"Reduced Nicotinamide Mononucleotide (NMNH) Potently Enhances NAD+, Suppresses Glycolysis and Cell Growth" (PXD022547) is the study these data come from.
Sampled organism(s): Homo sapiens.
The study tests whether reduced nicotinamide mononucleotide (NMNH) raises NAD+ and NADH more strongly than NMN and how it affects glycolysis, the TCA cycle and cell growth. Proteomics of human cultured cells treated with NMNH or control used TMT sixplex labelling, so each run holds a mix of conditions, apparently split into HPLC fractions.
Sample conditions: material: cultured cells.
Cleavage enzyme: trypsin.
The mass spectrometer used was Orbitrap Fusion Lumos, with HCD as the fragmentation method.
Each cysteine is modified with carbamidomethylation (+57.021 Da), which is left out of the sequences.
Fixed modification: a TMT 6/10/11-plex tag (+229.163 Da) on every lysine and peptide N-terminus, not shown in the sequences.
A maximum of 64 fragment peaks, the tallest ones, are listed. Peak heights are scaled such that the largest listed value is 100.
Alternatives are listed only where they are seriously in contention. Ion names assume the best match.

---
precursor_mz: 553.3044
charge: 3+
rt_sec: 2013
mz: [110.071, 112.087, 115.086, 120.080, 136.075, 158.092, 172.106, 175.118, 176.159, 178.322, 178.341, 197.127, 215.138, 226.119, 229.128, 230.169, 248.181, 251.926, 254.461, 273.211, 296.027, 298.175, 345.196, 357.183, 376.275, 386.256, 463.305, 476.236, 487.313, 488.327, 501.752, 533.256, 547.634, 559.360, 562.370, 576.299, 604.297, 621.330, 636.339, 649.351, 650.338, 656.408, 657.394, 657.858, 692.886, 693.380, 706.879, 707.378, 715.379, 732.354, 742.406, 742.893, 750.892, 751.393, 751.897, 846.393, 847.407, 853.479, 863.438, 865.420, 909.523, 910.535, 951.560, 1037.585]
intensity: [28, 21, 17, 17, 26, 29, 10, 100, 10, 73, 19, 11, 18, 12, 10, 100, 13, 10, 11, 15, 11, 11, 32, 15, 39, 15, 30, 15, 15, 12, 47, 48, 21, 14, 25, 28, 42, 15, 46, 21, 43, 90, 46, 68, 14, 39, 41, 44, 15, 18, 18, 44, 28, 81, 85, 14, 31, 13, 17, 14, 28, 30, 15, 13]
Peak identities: y1 +R 175.118, y5 559.360, y6 +P 656.408, b1 +D 345.196, b2 +M 476.236, b3 +G 533.256, b4 +A 604.297, b5 +Q 732.354, b7 +GG 846.393, b8 2+ +R 501.752, b11 2+ +PSL 650.338, b12 2+ +I 706.879, b13 2+ +A 742.406, y1-NH3 158.092, y2-NH3 229.128, y9-NH3 909.523, y10-NH3 1037.585, a4 576.299, p-NH3 3+ 547.634, int PSL 298.175, imm(R-NH3) 112.087, intact tag 230.169, b12 2+ M+1 707.378
Rank 1: DMGAQGGRPSLIAR, near certain
Formula: C66[13C]4H121N22[15N]O21S
Theoretical neutral mass: 1656.8933 Da
Precursor mass error: -1.1 ppm
Backbone bonds with an ion: 11 of 13
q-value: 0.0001
Species: Homo sapiens
Measured neutral mass: 1656.891 Da
Order taken from the database: S10-L11